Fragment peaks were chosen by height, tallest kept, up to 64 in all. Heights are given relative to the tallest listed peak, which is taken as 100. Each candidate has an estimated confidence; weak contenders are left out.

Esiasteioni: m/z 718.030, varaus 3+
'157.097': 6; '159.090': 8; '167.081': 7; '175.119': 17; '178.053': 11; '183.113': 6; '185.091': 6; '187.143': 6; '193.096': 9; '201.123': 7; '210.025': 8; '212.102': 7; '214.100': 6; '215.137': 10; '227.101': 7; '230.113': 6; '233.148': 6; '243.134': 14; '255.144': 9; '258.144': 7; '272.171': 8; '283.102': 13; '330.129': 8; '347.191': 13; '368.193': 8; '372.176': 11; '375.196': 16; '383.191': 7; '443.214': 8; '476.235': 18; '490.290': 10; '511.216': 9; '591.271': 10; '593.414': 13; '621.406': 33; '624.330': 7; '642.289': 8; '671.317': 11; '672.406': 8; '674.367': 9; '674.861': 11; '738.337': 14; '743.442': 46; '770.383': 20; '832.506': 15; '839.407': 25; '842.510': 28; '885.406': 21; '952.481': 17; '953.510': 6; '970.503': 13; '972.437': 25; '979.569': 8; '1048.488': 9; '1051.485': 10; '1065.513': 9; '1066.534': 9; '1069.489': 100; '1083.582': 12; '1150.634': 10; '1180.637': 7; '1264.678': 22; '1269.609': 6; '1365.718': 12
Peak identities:
1069.489: y9
972.437: y8
885.406: y7
770.383: b7
175.119: y1
952.481: b9-H2O
375.196: y3
738.337: y6
970.503: b9
1083.582: b10
671.317: b6
591.271: y5
1051.485: y9-H2O
511.216: FFTD internal
642.289: PVADC[+57.0215]V internal
443.214: y7++
1180.637: b11
383.191: PVAD internal
1269.609: y11
Hits:
1. KPVADC[+57.0215]VISIPSFFTDAER, probability 0.99
Modifications: carbamidomethylation on C6
Formula: C96H150N24O30S
Bonds covered: 11 of 18
Source protein: Heat shock 70 kDa protein 4L (Hspa4l, P48722)
Organism: Mus musculus
Neutral mass: 2151.068 Da

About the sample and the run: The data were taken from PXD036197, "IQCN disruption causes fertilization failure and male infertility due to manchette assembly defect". Sample from Mus musculus. Cleavage enzyme: trypsin. For these measurements the instrument was Q Exactive HF. These are deconvoluted peaks, so an ion of higher charge, the precursor included, can appear at its 1+ m/z.